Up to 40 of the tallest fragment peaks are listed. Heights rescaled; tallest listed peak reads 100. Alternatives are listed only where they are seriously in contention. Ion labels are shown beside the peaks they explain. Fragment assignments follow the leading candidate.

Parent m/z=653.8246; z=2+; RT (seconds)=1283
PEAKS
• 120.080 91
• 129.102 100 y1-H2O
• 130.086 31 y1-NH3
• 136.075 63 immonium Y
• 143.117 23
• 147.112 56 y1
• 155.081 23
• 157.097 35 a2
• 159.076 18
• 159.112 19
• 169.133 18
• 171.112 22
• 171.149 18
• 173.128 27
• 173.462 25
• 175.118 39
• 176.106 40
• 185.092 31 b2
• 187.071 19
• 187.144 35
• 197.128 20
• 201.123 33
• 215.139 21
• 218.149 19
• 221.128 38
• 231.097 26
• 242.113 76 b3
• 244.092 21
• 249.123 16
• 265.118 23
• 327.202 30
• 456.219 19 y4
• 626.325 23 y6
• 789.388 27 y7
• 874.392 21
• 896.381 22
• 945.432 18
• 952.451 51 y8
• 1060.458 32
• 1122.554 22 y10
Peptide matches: {"SPGIYYGIGHDK": "confident"}
Mods: none; Chemical formula: C60H87N15O18; Calculated monoisotopic mass: 1305.6354 Da; Matched intensity: 41%

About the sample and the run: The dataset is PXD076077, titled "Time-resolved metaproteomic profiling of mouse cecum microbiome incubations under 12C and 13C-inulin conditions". Protease used: trypsin. The measurements used Orbitrap Fusion as the mass spectrometer and HCD for fragmentation.